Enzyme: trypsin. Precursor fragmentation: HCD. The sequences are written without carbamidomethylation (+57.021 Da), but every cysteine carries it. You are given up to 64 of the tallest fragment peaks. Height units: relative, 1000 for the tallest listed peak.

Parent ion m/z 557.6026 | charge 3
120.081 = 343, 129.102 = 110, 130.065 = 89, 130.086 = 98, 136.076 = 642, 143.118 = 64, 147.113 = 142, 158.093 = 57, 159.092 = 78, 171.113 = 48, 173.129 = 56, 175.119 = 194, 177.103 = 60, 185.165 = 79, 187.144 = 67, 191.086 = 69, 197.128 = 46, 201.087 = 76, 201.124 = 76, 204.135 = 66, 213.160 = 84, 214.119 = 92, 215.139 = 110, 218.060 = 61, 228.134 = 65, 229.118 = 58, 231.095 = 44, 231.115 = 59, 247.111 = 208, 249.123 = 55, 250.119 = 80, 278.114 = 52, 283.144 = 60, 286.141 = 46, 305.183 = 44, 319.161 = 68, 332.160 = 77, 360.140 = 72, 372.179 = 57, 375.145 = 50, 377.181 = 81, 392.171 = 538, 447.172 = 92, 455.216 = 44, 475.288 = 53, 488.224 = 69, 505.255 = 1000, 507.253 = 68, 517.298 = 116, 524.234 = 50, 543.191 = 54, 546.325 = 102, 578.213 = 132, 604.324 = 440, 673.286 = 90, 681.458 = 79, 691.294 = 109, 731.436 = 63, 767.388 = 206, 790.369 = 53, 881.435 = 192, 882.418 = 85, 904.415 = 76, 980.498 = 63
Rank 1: MSTEEIVNYVLGCR
Confidence in the match: high, 99%
Not ruled out: none found
Modified residues: only the fixed ones | Mass error: +3.3 ppm | Precursor neutral mass: 1669.786 Da | Order taken from the database: M1-E5, G12-C13
Labelled peaks:
136.076: immonium Y
143.118: int(LG-CO)
158.093: y(1)-NH3
171.113: int(LG)
175.119: y(1)
185.165: int(IV-CO)
191.086: a(2)
213.160: int(IV)
214.119: int(VN)
218.060: int(GC)
250.119: int(NY-CO)
278.114: int(NY)
360.140: int(TEE)
372.179: int(EEI)
375.145: y(3)-NH3
377.181: int(VNY)
392.171: y(3)
447.172: int(STEE)
488.224: y(4)-NH3
505.255: y(4)
578.213: b(5)
604.324: y(5)
673.286: b(6)-H2O
691.294: b(6)
767.388: y(6)
790.369: b(7)
881.435: y(7)
904.415: b(8)
980.498: y(8)